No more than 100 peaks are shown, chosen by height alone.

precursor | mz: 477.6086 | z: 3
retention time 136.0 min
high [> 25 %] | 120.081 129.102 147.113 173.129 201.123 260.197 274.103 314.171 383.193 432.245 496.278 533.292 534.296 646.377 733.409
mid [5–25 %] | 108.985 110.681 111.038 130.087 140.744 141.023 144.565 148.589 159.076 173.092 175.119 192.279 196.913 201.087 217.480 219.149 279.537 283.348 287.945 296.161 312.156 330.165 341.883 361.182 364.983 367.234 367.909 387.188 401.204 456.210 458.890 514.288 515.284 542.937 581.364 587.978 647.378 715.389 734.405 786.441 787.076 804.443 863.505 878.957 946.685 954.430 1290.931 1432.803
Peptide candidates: {"LSIEALASLTGDLK": "probable, 95%"}
Modifications: none
Formula: C63H111N15O22
Precursor error: +0.8 ppm
Share of listed intensity explained: 62%
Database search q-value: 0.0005
Source protein: creatine kinase (CKB, A0A8C4EF99)
Organism: Dicentrarchus labrax
Precursor neutral mass: 1429.804 Da
Annotation:
ion	m/z
y5	533.292
a2	173.129
y2	260.197
y7	733.409
y4	432.245
int TGD	274.103
b2	201.123
y1	147.113
y5 iso1	534.296
int IEA	314.171
y6	646.377
b5-H2O	496.278
y1-H2O	129.102
y8-H2O	786.441
int EA	201.087
int SIEA	401.204
b5	514.288
int SIE	330.165
y1-NH3	130.087
y6 iso1	647.378
int LTGD	387.188
int SIE-H2O	312.156
int IEA-H2O	296.161
y5-H2O	515.284
y8	804.443
int EA-CO	173.092
int AS	159.076

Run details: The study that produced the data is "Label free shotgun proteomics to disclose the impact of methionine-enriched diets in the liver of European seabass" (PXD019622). Organism: Dicentrarchus labrax. Sample details: material: liver; time: 85 days of feeding. Protein digestion was performed with trypsin. Acquisition instrument: Q Exactive.